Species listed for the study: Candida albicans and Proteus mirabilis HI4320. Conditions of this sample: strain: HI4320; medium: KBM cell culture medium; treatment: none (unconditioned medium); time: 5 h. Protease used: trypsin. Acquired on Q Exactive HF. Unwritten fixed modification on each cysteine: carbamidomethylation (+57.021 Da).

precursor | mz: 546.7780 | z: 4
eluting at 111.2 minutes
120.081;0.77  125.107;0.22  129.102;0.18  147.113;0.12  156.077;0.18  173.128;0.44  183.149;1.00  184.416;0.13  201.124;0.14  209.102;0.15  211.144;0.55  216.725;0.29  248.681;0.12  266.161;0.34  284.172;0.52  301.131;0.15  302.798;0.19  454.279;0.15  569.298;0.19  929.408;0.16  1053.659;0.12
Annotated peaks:
* 120.081 = F immonium
* 284.172 = y2
* 173.128 = a2
* 266.161 = y2-H2O
* 129.102 = y1-H2O
* 454.279 = y4
* 201.124 = b2
* 147.113 = y1
ID: LSPLLAMYHAQNFEDAVHK (probable)
Elemental formula: C99H150N26O28S; Precursor error: -0.2 ppm; Share of listed intensity explained: 44%; Bond coverage: 4 of 18; Source protein: Aldehyde-alcohol dehydrogenase (adhE, B4EXR9); Protein positions: 337-355; Species: Proteus mirabilis; Neutral mass: 2183.083 Da; Order not shown by the fragments: L1-S2, P3-D15, A16-V17